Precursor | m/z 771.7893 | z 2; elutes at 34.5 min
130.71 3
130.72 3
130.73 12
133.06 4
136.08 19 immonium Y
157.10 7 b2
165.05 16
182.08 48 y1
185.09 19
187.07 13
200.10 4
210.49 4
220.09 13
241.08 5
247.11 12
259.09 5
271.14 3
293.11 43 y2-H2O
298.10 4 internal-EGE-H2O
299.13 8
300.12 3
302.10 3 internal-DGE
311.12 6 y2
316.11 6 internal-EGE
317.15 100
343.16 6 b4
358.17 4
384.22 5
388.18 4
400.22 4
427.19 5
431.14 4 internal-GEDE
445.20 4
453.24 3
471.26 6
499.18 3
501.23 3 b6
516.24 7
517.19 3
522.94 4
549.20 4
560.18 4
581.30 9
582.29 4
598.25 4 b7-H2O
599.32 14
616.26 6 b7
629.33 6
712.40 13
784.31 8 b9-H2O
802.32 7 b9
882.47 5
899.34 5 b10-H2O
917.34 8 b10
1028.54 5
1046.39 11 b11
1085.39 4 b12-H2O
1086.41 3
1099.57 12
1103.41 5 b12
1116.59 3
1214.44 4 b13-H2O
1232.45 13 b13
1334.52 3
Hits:
  VGADSADGEDEGEEY: confident, 99%
Mods: none | Formula: C61H87N15O32 | Precursor mass error: -0.1 ppm | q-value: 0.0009 | Taxon: Homo sapiens | Order not fixed by the main ion series: V1-G2, A3-D4, S5-A6, G8-E9
Probably co-isolated: ISQAAQLSTQAQPSN, 2+, precursor 772.39. Ions: 133.06 y1, 220.09 y2, 317.15 y3, 400.22 b4, 445.20 y4, 471.26 b5, 516.24 y5, 599.32 b6, 712.40 b7, 1028.54 b10, 1099.57 b11

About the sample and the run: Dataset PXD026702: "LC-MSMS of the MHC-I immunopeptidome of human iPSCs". Sample: Homo sapiens. Was there a digestion step? No, the peptides were measured without protease treatment. Spectrometer: Q Exactive HF.